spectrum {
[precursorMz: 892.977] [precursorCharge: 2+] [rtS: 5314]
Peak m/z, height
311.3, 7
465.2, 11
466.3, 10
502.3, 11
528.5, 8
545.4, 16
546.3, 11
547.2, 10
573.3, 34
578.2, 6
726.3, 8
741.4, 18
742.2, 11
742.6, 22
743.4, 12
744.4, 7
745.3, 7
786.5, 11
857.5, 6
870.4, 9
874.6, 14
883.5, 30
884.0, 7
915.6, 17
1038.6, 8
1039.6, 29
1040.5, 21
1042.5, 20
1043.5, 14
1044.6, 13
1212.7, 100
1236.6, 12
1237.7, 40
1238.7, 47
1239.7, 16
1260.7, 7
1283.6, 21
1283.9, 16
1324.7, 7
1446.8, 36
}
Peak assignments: y7 = 786.5, y8 +E = 915.6, y11 +PTV = 1212.7, y12 +A = 1283.6, y13 +Y = 1446.8, y16^2 +PGI = 857.5, b5 = 502.3, b6 +A = 573.3, b9 +PTV = 870.4, b11-18 = 1038.6, a4 = 311.3, a6 = 545.4, parent-18^2 = 884.0
Best candidate: APGIYAPTVEGQELAIR
Assignment confidence: strong
Also possible: -
Elemental formula: C80H129N21O25
Monoisotopic mass: 1783.9468 Da
Intensity explained: 40%
Bond coverage: 6 of 16
Observed mass: 1783.939 Da
Stretches of unproven order: P2-I4, P7-V9, G11-R17

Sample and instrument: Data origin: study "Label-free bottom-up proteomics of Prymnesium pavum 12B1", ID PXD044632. Biological source: Prymnesium parvum. Protease: trypsin. The mass spectrometer used was Orbitrap Fusion, with CID as the fragmentation method. The fragment scans are low resolution (about ±0.5 m/z).